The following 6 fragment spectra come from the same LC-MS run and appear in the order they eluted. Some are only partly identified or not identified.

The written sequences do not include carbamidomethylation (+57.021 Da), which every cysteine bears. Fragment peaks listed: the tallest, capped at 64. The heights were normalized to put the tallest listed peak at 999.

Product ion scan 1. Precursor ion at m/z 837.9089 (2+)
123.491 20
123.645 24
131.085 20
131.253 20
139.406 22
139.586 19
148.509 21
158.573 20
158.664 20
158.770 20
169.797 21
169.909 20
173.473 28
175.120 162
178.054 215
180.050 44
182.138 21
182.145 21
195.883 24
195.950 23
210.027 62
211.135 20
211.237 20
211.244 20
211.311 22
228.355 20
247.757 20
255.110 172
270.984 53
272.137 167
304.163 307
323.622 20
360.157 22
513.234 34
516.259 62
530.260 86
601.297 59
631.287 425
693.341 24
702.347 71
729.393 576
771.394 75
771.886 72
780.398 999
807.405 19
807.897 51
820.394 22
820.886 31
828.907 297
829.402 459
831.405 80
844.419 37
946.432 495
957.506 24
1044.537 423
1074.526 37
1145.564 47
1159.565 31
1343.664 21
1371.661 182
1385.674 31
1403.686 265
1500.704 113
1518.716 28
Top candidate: DRPFDSIDKAPEER, probability 0.99
Calculated monoisotopic mass: 1673.8009 Da | Share of listed intensity explained: 85% | Bond coverage: 11 of 13
Peak labels: 175.12 y1, 304.16 y2, 530.26 y4, 601.30 y5, 729.39 y6, 844.42 y7, 957.51 y8, 1044.54 y9, 1159.57 y10, 1403.69 y12, 702.35 y12^2, 780.40 y13^2, 272.14 b2, 516.26 b4, 631.29 b5, 831.41 b7, 946.43 b8, 1074.53 b9, 1145.56 b10, 1371.66 b12, 1500.70 b13, 513.23 y4-17, 1385.67 y12-18, 693.34 y12-18^2, 771.39 y13-18^2, 771.89 y13-17^2, 255.11 b2-17, 1343.66 a12, 828.91 prec-18^2, 829.40 prec-17^2, 360.16 internal PFD

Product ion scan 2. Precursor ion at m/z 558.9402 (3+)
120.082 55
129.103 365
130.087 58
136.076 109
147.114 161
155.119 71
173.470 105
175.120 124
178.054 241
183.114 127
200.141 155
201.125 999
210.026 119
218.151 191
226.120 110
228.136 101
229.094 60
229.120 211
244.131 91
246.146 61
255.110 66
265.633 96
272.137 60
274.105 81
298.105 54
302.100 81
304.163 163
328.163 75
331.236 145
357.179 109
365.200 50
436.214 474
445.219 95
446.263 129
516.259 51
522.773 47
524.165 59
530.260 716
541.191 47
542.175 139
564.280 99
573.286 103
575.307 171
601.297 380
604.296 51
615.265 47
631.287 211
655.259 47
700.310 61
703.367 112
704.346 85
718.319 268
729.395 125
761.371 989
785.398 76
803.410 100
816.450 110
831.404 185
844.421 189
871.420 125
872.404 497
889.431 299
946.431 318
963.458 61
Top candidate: DRPFDSIDKAPEER, probability 0.99
Calculated monoisotopic mass: 1673.8009 Da | Share of listed intensity explained: 36% | Bond coverage: 11 of 13
Peak labels: 175.12 y1, 304.16 y2, 530.26 y4, 265.63 y4^2, 601.30 y5, 729.40 y6, 365.20 y6^2, 844.42 y7, 522.77 y9^2, 436.21 y11^3, 272.14 b2, 516.26 b4, 631.29 b5, 718.32 b6, 831.40 b7, 946.43 b8, 573.29 b10^2, 255.11 b2-17, 700.31 b6-18, 564.28 b10-18^2, 803.41 a7, 120.08 Imm-F

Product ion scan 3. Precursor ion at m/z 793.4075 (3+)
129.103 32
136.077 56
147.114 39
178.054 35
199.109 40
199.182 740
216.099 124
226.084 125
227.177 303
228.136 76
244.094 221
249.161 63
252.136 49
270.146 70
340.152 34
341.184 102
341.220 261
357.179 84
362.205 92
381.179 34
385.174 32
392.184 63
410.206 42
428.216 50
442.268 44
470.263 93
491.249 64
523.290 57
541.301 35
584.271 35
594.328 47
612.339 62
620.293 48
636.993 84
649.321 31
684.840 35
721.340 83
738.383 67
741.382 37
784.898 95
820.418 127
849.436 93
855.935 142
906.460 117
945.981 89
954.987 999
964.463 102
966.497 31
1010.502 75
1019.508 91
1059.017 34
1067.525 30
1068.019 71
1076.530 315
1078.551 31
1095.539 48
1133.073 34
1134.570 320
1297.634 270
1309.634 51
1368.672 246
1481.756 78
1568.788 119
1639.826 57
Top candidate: IINEPTAASLAYGLDKTEESQK, probability 0.99
Calculated monoisotopic mass: 2377.2013 Da | Share of listed intensity explained: 88% | Bond coverage: 19 of 21 | Protein: Chaperone protein DnaK (hsp70, Q1Q6N6) | Residues: 148-169
Peak labels: 147.11 y1, 362.21 y3, 491.25 y4, 620.29 y5, 721.34 y6, 849.44 y7, 964.46 y8, 1134.57 y10, 1297.63 y11, 649.32 y11^2, 1368.67 y12, 684.84 y12^2, 1481.76 y13, 741.38 y13^2, 1568.79 y14, 784.90 y14^2, 1639.83 y15, 820.42 y15^2, 855.94 y16^2, 906.46 y17^2, 954.99 y18^2, 1019.51 y19^2, 1076.53 y20^2, 1133.07 y21^2, 227.18 b2, 341.22 b3, 470.26 b4, 129.10 y1-18, 945.98 y18-18^2, 1010.50 y19-18^2, 1067.53 y20-18^2, 1068.02 y20-17^2, 199.18 a2, 442.27 a4, 199.11 internal PT, 216.10 internal SQ, 226.08 internal NE-18, 228.14 internal IN, 244.09 internal NE, 252.14 internal PTA-18, 270.15 internal PTA, 341.18 internal PTAA, 357.18 internal INE, 428.22 internal PTAAS, 541.30 internal PTAASL, 136.08 Imm-Y

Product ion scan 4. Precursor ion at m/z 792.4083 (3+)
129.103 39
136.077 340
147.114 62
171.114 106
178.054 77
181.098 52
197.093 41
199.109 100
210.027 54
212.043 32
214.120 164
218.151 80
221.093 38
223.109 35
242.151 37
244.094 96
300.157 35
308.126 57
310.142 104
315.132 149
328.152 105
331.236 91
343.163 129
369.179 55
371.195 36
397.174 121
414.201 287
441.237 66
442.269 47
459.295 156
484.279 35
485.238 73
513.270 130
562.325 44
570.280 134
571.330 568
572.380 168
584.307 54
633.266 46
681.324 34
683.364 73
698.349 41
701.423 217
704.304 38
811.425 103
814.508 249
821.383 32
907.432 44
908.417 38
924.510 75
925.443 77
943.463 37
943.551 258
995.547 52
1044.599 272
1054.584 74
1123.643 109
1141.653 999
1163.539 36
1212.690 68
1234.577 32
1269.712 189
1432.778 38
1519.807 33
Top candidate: VNEAVANGTSYGAPTELEIQLAK, probability 0.99
Calculated monoisotopic mass: 2374.2016 Da | Share of listed intensity explained: 88% | Bond coverage: 20 of 22 | Protein: Glutamate-1-semialdehyde 2,1-aminomutase (hemL, Q1Q3G1) | Residues: 104-126
Peak labels: 147.11 y1, 218.15 y2, 331.24 y3, 459.30 y4, 572.38 y5, 701.42 y6, 814.51 y7, 943.55 y8, 1044.60 y9, 1141.65 y10, 571.33 y10^2, 1212.69 y11, 1269.71 y12, 1432.78 y13, 1519.81 y14, 214.12 b2, 343.16 b3, 414.20 b4, 513.27 b5, 584.31 b6, 698.35 b7, 1163.54 b12, 1234.58 b13, 129.10 y1-18, 442.27 y4-17, 1123.64 y10-18, 562.33 y10-18^2, 197.09 b2-17, 397.17 b4-17, 681.32 b7-17, 925.44 b10-18, 171.11 internal AV, 181.10 internal PT-18, 199.11 internal PT, 221.09 internal YG, 242.15 internal IQ, 244.09 internal NE, 300.16 internal EAV, 308.13 internal SYG, 310.14 internal PTE-18, 315.13 internal NEA, 328.15 internal PTE, 371.20 internal EIQ, 441.24 internal PTEL, 484.28 internal LEIQ, 570.28 internal PTELE, 683.36 internal PTELEI, 136.08 Imm-Y

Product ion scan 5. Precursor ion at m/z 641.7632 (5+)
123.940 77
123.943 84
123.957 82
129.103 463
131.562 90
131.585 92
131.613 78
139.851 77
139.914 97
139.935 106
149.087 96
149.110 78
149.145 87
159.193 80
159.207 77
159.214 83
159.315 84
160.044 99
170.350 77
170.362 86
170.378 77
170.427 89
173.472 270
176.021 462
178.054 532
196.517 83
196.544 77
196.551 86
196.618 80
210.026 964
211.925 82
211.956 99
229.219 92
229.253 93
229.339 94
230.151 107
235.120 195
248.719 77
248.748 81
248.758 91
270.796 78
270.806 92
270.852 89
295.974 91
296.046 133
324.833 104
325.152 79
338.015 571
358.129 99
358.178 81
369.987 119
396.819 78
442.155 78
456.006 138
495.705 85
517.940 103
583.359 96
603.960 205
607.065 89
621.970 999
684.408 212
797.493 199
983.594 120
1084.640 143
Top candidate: TKPHLNIGTIGHVDHGKTTLTSVITHVLSK, probability 0.60; another sequence or form, probability 0.40
Peak labels: 583.36 y5, 684.41 y6, 797.49 y7, 983.59 y9, 1084.64 y10, 230.15 b2, 129.10 y1-18

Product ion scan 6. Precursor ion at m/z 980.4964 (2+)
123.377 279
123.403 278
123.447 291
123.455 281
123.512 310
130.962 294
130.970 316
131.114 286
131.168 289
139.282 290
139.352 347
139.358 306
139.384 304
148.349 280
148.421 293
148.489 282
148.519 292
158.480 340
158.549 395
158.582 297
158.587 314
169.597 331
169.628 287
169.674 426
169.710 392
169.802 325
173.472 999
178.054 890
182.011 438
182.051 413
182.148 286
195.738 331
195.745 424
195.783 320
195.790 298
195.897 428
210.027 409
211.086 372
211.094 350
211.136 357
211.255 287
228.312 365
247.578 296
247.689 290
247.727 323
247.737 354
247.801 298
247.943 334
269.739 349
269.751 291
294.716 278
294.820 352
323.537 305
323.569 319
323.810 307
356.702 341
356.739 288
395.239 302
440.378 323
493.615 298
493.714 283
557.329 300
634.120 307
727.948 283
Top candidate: (-17.03)-QVEAMNYGDVLLLENLR, probability 0.60; another sequence or form, probability 0.40
Peak labels: no assignments

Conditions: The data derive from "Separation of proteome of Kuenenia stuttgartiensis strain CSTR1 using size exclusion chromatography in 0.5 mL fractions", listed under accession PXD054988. Sample from Candidatus Kuenenia stuttgartensis. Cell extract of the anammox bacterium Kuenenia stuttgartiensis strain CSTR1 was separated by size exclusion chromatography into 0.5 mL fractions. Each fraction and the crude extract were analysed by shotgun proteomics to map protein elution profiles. Sample details: run type: fraction series; strain: CSTR1; material: cell extract; extract: size exclusion fraction F18 (0.5 mL); fraction: F18. The peptides come from proteins digested with trypsin. Setup: Orbitrap Fusion, HCD.